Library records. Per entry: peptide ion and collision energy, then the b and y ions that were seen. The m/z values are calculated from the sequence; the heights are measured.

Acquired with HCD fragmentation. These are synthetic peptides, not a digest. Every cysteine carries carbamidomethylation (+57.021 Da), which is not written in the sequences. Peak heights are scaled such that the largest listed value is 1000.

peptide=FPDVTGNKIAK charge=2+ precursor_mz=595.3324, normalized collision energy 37
147.113 709 y1
218.150 544 y2
245.128 312 b2
331.234 198 y3
360.155 674 b3
366.224 60 y7²⁺
415.758 108 y8²⁺
430.219 30 b8²⁺
459.224 134 b4
459.329 148 y4
473.272 105 y9²⁺
521.798 690 y10²⁺
560.271 54 b5
573.372 89 y5
630.393 509 y6
731.441 1000 y7
830.509 551 y8
859.431 109 b8
945.536 903 y9
972.515 35 b9
1042.589 188 y10

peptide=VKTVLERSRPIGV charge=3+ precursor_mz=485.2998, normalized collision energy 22
118.086 3 y1
175.108 4 y2
228.171 149 b2
329.218 12 b3
385.245 3 y4
392.743 10 y7²⁺
413.761 3 b7²⁺
428.287 2 b4
457.277 6 b8²⁺
513.806 22 y9²⁺
563.341 65 y10²⁺
613.864 1000 y11²⁺
628.378 4 y6
668.907 6 b12²⁺
677.912 130 y12²⁺

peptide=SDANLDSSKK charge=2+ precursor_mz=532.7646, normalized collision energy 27
147.113 297 y1
203.066 730 b2
274.103 261 b3
275.208 41 y2
362.240 69 y3
388.146 196 b4
396.217 96 y7²⁺
431.735 1000 y8²⁺
449.272 246 y4
459.712 26 b9²⁺
489.249 254 y9²⁺
564.299 646 y5
616.257 73 b6
677.383 491 y6
791.426 555 y7
862.463 541 y8
918.416 68 b9
977.490 64 y9

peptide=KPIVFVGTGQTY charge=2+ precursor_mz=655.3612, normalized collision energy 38
182.081 1000 y1
226.155 212 b2
283.129 759 y2
339.239 353 b3
342.726 15 b6²⁺
371.237 23 b7²⁺
411.187 15 y3
421.760 13 b8²⁺
438.307 543 b4
450.271 42 b9²⁺
514.300 19 b10²⁺
564.824 6 b11²⁺
585.376 393 b5
626.278 13 y6
684.444 367 b6
741.466 184 b7
842.513 134 b8
899.535 114 b9
1027.594 119 b10
1128.641 12 b11

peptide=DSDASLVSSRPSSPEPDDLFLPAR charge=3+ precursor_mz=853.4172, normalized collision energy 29
175.119 51 y1
203.066 115 b2
318.093 363 b3
343.209 162 y3
389.130 157 b4
456.293 81 y4
476.162 135 b5
522.280 150 y9²⁺
589.246 129 b6
603.361 147 y5
635.327 33 y11²⁺
678.843 20 y12²⁺
688.315 58 b7
716.445 193 y6
758.350 9 b15²⁺
770.886 45 y14²⁺
775.347 6 b8
831.472 147 y7
848.936 92 y15²⁺
892.452 233 y16²⁺
935.968 1000 y17²⁺
946.499 45 y8
985.503 922 y18²⁺
1018.480 98 b10
1042.045 414 y19²⁺
1043.552 398 y9
1085.561 458 y20²⁺
1121.079 119 y21²⁺
1172.595 22 y10
1178.593 57 y22²⁺
1202.565 11 b12
1269.647 59 y11
1289.597 49 b13
1356.679 10 y12
1443.711 9 y13
1515.692 73 b15
1540.764 46 y14

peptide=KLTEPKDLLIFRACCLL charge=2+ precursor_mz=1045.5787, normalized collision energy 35
242.186 353 b2
343.234 248 b3
405.217 206 y3
472.277 929 b4
792.385 305 y6
809.944 792 y13²⁺
812.451 289 b7
924.989 290 y15²⁺
939.454 863 y7
980.031 211 b16²⁺
981.531 321 y16²⁺
1052.538 862 y8
1165.622 983 y9
1278.706 1000 y10
1393.733 407 y11
1618.881 471 y13

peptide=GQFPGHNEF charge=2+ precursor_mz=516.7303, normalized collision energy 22
166.086 102 y1
186.087 719 b2
333.156 266 b3
350.656 46 y6²⁺
424.190 233 y7²⁺
430.208 7 b4
434.191 32 b8²⁺
488.220 12 y8²⁺
546.231 19 y4
603.252 43 y5
700.305 1000 y6
738.332 6 b7
847.373 663 y7
867.374 85 b8

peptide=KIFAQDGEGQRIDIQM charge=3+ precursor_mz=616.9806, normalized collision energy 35
150.058 657 y1
242.186 119 b2
278.117 66 y2
294.679 18 b5²⁺
352.192 12 b6²⁺
389.255 97 b3
460.292 78 b4
588.350 47 b5
615.815 96 b11²⁺
672.357 35 b12²⁺
703.377 84 b6
729.870 1000 b13²⁺
760.399 42 b7
775.413 12 y6
786.412 170 b14²⁺
850.442 62 b15²⁺
889.441 29 b8
960.493 20 y8
1074.521 11 b10

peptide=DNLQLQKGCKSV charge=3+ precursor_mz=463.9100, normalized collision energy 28
118.086 61 y1
205.118 123 y2
230.077 578 b2
275.636 6 y5²⁺
333.213 39 y3
339.684 272 y6²⁺
343.161 251 b3
403.713 166 y7²⁺
460.255 1000 y8²⁺
471.220 30 b4
493.244 33 y4
524.284 509 y9²⁺
550.265 182 y5
580.826 871 y10²⁺
584.304 36 b5
636.822 23 b11²⁺
637.848 61 y11²⁺
678.360 140 y6
806.419 44 y7
919.503 77 y8

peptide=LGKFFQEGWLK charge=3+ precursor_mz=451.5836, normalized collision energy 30
147.113 366 y1
171.113 99 b2
260.197 289 y2
299.208 40 b3
446.276 150 y3
503.298 453 y4
591.819 143 y9²⁺
593.345 109 b5
620.330 1000 y10²⁺
632.340 454 y5
760.399 197 y6
907.467 390 y7
1054.536 437 y8
1093.547 70 b9

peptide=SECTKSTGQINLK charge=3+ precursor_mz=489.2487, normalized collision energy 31
147.113 169 y1
217.082 327 b2
244.166 20 y4²⁺
260.197 103 y2
374.240 85 y3
377.113 37 b3
387.229 24 y7²⁺
487.324 157 y4
494.793 87 y9²⁺
545.317 125 y10²⁺
615.382 44 y5
625.332 1000 y11²⁺
672.404 146 y6
689.853 76 y12²⁺
773.452 103 y7
860.484 222 y8
988.579 43 y9

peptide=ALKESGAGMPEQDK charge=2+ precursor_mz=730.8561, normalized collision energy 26
147.113 73 y1
185.128 45 b2
262.140 83 y2
313.223 78 b3
329.182 17 b7²⁺
390.198 68 y3
442.266 295 b4
519.241 14 y4
529.298 114 b5
586.320 39 b6
600.290 8 b12²⁺
616.294 635 y5
638.796 1000 y12²⁺
657.357 122 b7
657.803 17 b13²⁺
695.338 119 y13²⁺
714.378 34 b8
747.334 64 y6
804.356 266 y7
845.419 268 b9
875.393 113 y8
932.414 307 y9
1019.446 566 y10
1071.514 44 b11
1148.489 573 y11
1199.573 37 b12
1276.584 107 y12
1314.599 74 b13